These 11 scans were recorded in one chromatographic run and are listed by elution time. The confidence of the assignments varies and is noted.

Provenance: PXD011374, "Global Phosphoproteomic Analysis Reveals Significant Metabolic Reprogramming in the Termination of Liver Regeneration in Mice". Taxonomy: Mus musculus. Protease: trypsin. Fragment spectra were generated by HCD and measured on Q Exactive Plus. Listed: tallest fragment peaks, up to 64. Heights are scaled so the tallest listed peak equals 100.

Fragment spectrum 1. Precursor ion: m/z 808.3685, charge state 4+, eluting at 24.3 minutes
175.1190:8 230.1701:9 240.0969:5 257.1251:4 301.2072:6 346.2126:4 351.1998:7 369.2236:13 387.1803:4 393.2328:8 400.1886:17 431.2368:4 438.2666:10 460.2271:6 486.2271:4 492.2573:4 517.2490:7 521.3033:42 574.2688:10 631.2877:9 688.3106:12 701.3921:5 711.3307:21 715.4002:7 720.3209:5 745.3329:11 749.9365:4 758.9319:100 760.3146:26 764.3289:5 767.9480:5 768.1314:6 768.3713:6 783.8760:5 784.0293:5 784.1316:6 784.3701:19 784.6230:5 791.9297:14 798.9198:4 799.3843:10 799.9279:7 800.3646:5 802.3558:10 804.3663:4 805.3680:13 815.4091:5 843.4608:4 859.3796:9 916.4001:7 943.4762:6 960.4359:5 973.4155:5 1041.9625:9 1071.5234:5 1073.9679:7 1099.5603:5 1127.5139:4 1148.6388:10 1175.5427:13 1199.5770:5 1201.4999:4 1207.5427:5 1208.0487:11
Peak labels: 175.1190 = y1, 460.2271 = y6, 517.2490 = y7, 574.2688 = y8, 631.2877 = y9, 688.3106 = y10, 745.3329 = y11, 802.3558 = y12, 859.3796 = y13, 916.4001 = y14, 973.4155 = y15, 1201.4999 = y19, 1073.9679 = y27^2, 1207.5427 = y30^2, 805.3680 = y30^3, 301.2072 = b1, 438.2666 = b2, 486.2271 = b7^2, 1041.9625 = y27-CH4SO^2, 1175.5427 = y30-CH4SO^2, 521.3033 = b3-H3PO4, 400.1886 = b5-H2O^2, 783.8760 = precursor-H3PO4^4, 230.1701 = whole tag, 784.1316 = precursor-H3PO4^4 M+1, 1208.0487 = y30^2 M+1
Leading candidate: [+229.1629]-AHT[+79.9663]PTPGIYM[+15.9949]GRPTHSGGGGGGGGGGGGGGGGGGR
Confidence in the match: fairly confident, 90%
Other candidates: [+229.1629]-AHTPT[+79.9663]PGIYM[+15.9949]GRPTHSGGGGGGGGGGGGGGGGGGR [doubtful, 10%]
These differ only in where the modification sits.

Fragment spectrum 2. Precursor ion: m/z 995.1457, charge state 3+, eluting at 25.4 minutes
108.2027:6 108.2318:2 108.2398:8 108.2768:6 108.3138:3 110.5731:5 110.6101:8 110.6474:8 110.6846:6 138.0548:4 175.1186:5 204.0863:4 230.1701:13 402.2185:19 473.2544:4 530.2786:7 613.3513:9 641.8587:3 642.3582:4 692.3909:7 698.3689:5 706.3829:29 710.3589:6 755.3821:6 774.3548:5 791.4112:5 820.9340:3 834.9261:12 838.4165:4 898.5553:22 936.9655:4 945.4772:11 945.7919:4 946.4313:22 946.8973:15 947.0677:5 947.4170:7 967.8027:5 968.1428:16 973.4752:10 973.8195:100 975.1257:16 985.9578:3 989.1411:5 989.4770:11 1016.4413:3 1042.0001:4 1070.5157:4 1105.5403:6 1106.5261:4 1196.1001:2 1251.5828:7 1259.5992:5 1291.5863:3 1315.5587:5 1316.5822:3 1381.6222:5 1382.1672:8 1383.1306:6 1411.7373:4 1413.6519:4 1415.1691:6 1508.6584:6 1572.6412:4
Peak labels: 175.1186 = y1, 1291.5863 = y25^2, 402.2185 = b2, 473.2544 = b3, 530.2786 = b4, 698.3689 = b6, 755.3821 = b7, 1106.5261 = y20-NH3^2, 989.1411 = precursor-H2O^3, 989.4770 = precursor-NH3^3, 230.1701 = whole tag
Leading candidate: [+229.1629]-GDAGPAGPK[+229.1629]GEPGS[+79.9663]PGENGAPGQMGPR
Confidence in the match: tentative, 60%
Other candidates: something unlisted [tentative, 40%]

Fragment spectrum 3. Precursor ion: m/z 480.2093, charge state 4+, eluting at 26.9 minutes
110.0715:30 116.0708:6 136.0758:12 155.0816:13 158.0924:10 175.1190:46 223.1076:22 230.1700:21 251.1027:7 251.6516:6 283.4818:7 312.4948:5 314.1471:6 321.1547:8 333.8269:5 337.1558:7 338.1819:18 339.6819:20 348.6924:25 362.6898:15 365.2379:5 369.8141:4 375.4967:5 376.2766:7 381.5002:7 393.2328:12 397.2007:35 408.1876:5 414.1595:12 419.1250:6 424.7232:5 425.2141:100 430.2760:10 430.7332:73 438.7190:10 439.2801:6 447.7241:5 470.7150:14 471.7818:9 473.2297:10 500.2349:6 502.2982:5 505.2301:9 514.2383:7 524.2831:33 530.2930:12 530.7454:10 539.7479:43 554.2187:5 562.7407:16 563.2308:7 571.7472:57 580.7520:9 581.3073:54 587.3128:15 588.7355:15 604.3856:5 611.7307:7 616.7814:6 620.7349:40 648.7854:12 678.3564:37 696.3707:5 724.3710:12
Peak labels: 175.1190 = y1, 338.1819 = y2, 425.2141 = y3, 524.2831 = y4, 581.3073 = y5, 678.3564 = y6, 339.6819 = y6^2, 393.2328 = b1, 530.2930 = b2, 587.3128 = b3, 724.3710 = b4, 362.6898 = b4^2, 620.7349 = b8^2, 414.1595 = b8^3, 158.0924 = y1-NH3, 321.1547 = y2-NH3, 408.1876 = y3-NH3, 470.7150 = b6-H3PO4^2, 554.2187 = b7-H2O^2, 571.7472 = b8-H3PO4^2, 611.7307 = b8-H2O^2, 648.7854 = b10-H3PO4^2, 365.2379 = a1, 502.2982 = a2, 155.0816 = internal PG, 223.1076 = internal SY-CO, 251.1027 = internal SY, 110.0715 = imm H, 136.0758 = imm Y, 230.1700 = whole tag
Leading candidate: [+229.1629]-YHGHS[+79.9663]M[+15.9949]SDPGVSYR
Confidence in the match: tentative, 60%
Other candidates: [+229.1629]-YHGHSM[+15.9949]S[+79.9663]DPGVSYR [tentative, 40%]
These differ only in where the modification sits.

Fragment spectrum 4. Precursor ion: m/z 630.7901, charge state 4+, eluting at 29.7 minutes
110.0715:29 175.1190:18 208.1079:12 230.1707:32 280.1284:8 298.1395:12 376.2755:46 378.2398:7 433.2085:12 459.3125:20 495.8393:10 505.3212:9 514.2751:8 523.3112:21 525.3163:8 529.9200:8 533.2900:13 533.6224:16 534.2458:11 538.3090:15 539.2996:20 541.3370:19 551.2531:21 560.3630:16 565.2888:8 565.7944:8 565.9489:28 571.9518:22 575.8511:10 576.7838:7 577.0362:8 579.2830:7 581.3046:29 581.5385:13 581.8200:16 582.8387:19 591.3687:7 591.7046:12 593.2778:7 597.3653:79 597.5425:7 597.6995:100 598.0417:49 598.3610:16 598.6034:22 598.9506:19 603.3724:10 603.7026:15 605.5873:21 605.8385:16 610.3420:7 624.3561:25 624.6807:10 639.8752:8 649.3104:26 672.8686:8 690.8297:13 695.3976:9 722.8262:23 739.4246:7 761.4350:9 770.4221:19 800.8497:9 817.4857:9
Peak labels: 376.2755 = y1, 523.3112 = y2, 624.3561 = y3, 649.3104 = b8^2, 433.2085 = b8^3, 722.8262 = b9^2, 459.3125 = y2-CH4SO, 560.3630 = y3-CH4SO, 800.8497 = b11-H3PO4^2, 110.0715 = imm H, 230.1707 = whole tag
Leading candidate: [+229.1629]-TWHERDQDM[+15.9949]SS[+79.9663]PTTM[+15.9949]K[+229.1629]
Confidence in the match: leaning, 70%
Other candidates: [+229.1629]-TWHERDQDM[+15.9949]S[+79.9663]SPTTM[+15.9949]K[+229.1629] [doubtful, 15%]; something unlisted [doubtful, 15%]
These differ only in where the modification sits.

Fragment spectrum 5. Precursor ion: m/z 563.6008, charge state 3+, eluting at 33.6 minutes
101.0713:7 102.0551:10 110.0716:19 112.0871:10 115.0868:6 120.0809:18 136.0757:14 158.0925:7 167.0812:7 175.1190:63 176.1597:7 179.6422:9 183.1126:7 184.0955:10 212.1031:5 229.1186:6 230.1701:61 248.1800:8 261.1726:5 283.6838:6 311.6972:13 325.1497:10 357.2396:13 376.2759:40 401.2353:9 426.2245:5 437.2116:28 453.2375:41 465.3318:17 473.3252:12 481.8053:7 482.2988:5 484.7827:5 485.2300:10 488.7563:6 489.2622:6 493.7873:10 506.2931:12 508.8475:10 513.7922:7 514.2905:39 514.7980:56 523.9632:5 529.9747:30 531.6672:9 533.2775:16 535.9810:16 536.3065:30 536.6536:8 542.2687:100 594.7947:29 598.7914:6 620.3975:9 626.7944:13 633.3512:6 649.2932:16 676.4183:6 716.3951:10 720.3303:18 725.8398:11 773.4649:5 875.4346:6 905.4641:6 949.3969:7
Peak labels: 175.1190 = y1, 437.2116 = y3, 649.2932 = y5, 325.1497 = y5^2, 720.3303 = y6, 485.2300 = b6^2, 626.7944 = b9^2, 158.0925 = y1-NH3, 633.3512 = b3-NH3, 905.4641 = b6-CH4SO, 542.2687 = precursor-CH4SO^3, 112.0871 = imm R-NH3, 120.0809 = imm F, 136.0757 = imm Y, 230.1701 = whole tag
Leading candidate: [+229.1629]-RYTM[+15.9949]GDAPDFDR
Confidence in the match: fairly confident, 90%

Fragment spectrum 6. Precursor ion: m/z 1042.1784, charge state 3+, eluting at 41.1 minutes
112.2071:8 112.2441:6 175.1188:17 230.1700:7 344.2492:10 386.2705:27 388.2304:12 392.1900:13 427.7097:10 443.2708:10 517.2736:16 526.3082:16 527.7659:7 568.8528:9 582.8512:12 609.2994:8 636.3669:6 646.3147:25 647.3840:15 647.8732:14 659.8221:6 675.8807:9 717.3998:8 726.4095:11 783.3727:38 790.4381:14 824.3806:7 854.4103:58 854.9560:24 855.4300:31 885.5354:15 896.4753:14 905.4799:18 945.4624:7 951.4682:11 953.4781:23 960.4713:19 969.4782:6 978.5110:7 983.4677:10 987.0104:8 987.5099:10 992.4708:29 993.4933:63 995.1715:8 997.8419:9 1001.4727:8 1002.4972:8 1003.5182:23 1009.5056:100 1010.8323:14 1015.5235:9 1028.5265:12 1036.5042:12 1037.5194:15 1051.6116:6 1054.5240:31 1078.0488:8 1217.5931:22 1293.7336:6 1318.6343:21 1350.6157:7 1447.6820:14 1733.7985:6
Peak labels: 175.1188 = y1, 388.2304 = y3, 517.2736 = y4, 646.3147 = y5, 783.3727 = y6, 392.1900 = y6^2, 854.4103 = y7, 427.7097 = y7^2, 953.4781 = y8, 1054.5240 = y9, 527.7659 = y9^2, 1217.5931 = y10, 609.2994 = y10^2, 1318.6343 = y11, 659.8221 = y11^2, 1447.6820 = y12, 1733.7985 = y15, 386.2705 = b1, 885.5354 = b6, 443.2708 = b6^2, 1051.6116 = b8-H3PO4, 526.3082 = b8-H3PO4^2, 582.8512 = b9-H3PO4^2, 1293.7336 = b10-H3PO4, 675.8807 = b11-H3PO4^2, 726.4095 = b12-H3PO4^2, 790.4381 = b13-H3PO4^2, 854.9560 = b14-H3PO4^2, 905.4799 = b15-H3PO4^2, 945.4624 = b15-H2O^2, 987.0104 = b16-H3PO4^2, 1036.5042 = precursor-NH3^3, 230.1700 = whole tag, 987.5099 = b16-H3PO4^2 M+1
Leading candidate: [+229.1629]-RPLTTSPS[+79.9663]LEGTQETYTVAHEENVR
Confidence in the match: confident, 98%

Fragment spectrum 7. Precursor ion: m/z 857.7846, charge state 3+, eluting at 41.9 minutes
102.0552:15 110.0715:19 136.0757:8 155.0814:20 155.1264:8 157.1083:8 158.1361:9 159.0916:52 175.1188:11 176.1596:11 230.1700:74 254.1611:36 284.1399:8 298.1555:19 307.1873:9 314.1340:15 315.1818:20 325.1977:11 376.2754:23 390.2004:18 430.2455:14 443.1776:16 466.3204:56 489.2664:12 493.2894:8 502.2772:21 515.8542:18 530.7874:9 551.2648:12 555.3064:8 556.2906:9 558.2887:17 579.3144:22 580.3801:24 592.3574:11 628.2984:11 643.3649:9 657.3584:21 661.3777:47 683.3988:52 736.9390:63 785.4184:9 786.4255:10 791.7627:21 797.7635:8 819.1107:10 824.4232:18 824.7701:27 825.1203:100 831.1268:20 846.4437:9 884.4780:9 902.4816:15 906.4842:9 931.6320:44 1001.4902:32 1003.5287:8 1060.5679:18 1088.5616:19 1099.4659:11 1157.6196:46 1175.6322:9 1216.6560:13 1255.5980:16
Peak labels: 376.2754 = y1, 931.6320 = y4, 466.3204 = y4^2, 515.8542 = y5^2, 580.3801 = y6^2, 736.9390 = y9^2, 390.2004 = b1, 489.2664 = b2, 1099.4659 = b7, 558.2887 = b3-H3PO4, 657.3584 = b4-H3PO4, 785.4184 = b5-H3PO4, 1001.4902 = b7-H3PO4, 825.1203 = precursor-H3PO4^3, 314.1340 = internal TDP, 443.1776 = internal PTDE, 102.0552 = imm E, 230.1700 = whole tag
Leading candidate: [+229.1629]-C[+57.0215]VS[+79.9663]VQTDPTDEVPTK[+229.1629]K[+229.1629]
Confidence in the match: confident, 99%

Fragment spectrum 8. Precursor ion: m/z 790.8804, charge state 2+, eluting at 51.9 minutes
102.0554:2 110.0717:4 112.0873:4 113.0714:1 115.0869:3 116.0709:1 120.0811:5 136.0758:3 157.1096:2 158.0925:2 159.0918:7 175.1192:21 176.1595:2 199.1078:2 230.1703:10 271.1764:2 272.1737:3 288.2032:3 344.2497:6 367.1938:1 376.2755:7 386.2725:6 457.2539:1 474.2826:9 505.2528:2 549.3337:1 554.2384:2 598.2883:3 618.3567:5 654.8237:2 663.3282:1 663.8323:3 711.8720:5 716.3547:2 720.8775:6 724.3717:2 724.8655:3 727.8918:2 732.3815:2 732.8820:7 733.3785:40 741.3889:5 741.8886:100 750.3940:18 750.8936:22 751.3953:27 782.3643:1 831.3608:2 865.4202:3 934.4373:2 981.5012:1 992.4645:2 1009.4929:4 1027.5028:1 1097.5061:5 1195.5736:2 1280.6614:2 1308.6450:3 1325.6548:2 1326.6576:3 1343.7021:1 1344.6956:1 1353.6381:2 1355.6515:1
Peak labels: 175.1192 = y1, 288.2032 = y2, 474.2826 = y3, 750.3940 = y5, 865.4202 = y6, 386.2725 = b1, 549.3337 = b2, 831.3608 = b4, 554.2384 = b6^2, 157.1096 = y1-H2O, 158.0925 = y1-NH3, 271.1764 = y2-NH3, 457.2539 = y3-NH3, 732.3815 = y5-H2O, 934.4373 = y7-H3PO4, 1097.5061 = y8-H3PO4, 618.3567 = b3-H3PO4, 733.3785 = b4-H3PO4, 367.1938 = b4-H3PO4^2, 1009.4929 = b6-H3PO4, 505.2528 = b6-H3PO4^2, 1195.5736 = b7-H3PO4, 598.2883 = b7-H3PO4^2, 741.8886 = precursor-H3PO4^2, 782.3643 = precursor-NH3^2, 102.0554 = imm E, 112.0873 = imm R-NH3, 120.0811 = imm F, 136.0758 = imm Y, 159.0918 = imm W, 230.1703 = whole tag
Leading candidate: [+229.1629]-RYS[+79.9663]DFEWLR
Confidence in the match: confident, 99%

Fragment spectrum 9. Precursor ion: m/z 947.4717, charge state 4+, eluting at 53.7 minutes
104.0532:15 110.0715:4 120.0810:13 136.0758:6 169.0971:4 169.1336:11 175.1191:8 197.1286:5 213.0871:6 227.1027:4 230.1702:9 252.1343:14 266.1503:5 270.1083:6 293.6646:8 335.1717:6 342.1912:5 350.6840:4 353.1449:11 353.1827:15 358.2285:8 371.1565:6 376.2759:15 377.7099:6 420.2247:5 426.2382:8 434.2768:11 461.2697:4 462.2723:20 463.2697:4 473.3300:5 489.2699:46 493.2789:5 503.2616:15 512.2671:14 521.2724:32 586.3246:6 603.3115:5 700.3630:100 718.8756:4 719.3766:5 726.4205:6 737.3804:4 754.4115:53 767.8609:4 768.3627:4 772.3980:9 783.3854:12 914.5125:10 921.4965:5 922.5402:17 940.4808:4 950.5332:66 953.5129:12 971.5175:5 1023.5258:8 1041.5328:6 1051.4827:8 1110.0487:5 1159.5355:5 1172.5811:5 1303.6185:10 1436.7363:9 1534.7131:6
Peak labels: 175.1191 = y1, 603.3115 = y5, 700.3630 = y6, 350.6840 = y6^2, 1051.4827 = y9, 1534.7131 = y14, 767.8609 = y14^2, 358.2285 = b2, 489.2699 = b3, 586.3246 = b4, 754.4115 = b6, 950.5332 = b8, 953.5129 = y9-H3PO4, 1436.7363 = y14-H3PO4, 718.8756 = y14-H3PO4^2, 1110.0487 = y22-H3PO4^2, 461.2697 = a3, 726.4205 = a6, 922.5402 = a8, 169.0971 = internal PA, 169.1336 = internal PV-CO, 197.1286 = internal PV, 213.0871 = internal PD, 252.1343 = internal PPG, 266.1503 = internal PPA, 270.1083 = internal PDG, 353.1827 = internal PPGT, 371.1565 = internal PDGT, 420.2247 = internal PAPPG, 462.2723 = internal PPAPV, 521.2724 = internal PPGTPA, 104.0532 = imm M, 230.1702 = whole tag, 719.3766 = y14-H3PO4^2 M+1, 768.3627 = y14^2 M+1
Leading candidate: [+229.1629]-GAMPPAPVPPGTPAPPGPATMMPDGTLGLT[+79.9663]PPTTER
Confidence in the match: fairly confident, 85%
Other candidates: something unlisted [doubtful, 15%]

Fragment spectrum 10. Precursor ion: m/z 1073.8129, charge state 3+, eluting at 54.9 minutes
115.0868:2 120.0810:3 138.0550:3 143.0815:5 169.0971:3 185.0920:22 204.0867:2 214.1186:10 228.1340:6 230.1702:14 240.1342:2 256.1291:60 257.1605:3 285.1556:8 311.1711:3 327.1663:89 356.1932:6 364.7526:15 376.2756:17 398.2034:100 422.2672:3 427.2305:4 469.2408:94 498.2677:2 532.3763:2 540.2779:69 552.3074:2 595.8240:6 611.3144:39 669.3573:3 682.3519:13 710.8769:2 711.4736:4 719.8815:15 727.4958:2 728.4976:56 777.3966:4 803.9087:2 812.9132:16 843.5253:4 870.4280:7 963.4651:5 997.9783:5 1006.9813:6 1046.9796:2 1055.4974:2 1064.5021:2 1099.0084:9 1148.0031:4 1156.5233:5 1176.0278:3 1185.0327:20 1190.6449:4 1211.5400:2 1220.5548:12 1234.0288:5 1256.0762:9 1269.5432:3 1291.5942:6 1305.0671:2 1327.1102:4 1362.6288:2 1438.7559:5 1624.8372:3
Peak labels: 376.2756 = y1, 532.3763 = y2, 728.4976 = y4, 364.7526 = y4^2, 843.5253 = y5, 422.2672 = y5^2, 552.3074 = y7^2, 1190.6449 = y8, 595.8240 = y8^2, 669.3573 = y9^2, 1438.7559 = y10, 719.8815 = y10^2, 777.3966 = y11^2, 812.9132 = y12^2, 870.4280 = y13^2, 963.4651 = y14^2, 1148.0031 = y17^2, 1234.0288 = y19^2, 1269.5432 = y20^2, 1305.0671 = y21^2, 185.0920 = b2, 256.1291 = b3, 327.1663 = b4, 398.2034 = b5, 469.2408 = b6, 540.2779 = b7, 611.3144 = b8, 682.3519 = b9, 711.4736 = y4-NH3, 710.8769 = y10-H2O^2, 803.9087 = y12-H2O^2, 997.9783 = y15-H3PO4^2, 1055.4974 = y16-H3PO4^2, 1099.0084 = y17-H3PO4^2, 1156.5233 = y18-H3PO4^2, 1185.0327 = y19-H3PO4^2, 1220.5548 = y20-H3PO4^2, 1256.0762 = y21-H3PO4^2, 1291.5942 = y22-H3PO4^2, 1327.1102 = y23-H3PO4^2, 1362.6288 = y24-H3PO4^2, 228.1340 = a3, 115.0868 = internal AA-CO, 143.0815 = internal AA, 214.1186 = internal AAA, 285.1556 = internal AAAA, 120.0810 = imm F, 230.1702 = whole tag
Leading candidate: [+42.0106]-AAAAAAAAAAGDSDS[+79.9663]WDADTFSMEDPVRK[+229.1629]
Confidence in the match: leaning, 65%
Other candidates: [+42.0106]-AAAAAAAAAAGDS[+79.9663]DSWDADTFSMEDPVRK[+229.1629] [doubtful, 35%]
These differ only in where the modification sits.

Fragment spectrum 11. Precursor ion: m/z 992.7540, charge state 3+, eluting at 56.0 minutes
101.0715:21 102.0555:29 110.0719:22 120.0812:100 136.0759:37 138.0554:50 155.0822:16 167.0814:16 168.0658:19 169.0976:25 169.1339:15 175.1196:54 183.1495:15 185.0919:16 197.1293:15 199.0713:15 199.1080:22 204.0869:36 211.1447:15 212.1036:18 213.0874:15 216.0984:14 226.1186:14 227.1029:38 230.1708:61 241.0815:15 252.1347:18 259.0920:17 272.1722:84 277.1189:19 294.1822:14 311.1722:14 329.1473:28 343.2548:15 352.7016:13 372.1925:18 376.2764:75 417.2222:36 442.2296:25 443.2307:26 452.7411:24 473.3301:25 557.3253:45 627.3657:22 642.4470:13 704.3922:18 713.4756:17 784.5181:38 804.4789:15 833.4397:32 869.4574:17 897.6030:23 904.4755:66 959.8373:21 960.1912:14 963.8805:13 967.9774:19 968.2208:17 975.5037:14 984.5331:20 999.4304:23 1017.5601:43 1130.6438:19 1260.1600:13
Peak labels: 175.1196 = y1, 557.3253 = b4, 704.3922 = b5, 833.4397 = b6, 904.4755 = b7, 1017.5601 = b8, 1130.6438 = b9, 101.0715 = imm Q, 102.0555 = imm E, 120.0812 = imm F, 230.1708 = whole tag
Leading candidate: [+229.1629]-GGNVFEALIQDDS[+79.9663]EEEEEEEENR
Confidence in the match: fairly confident, 90%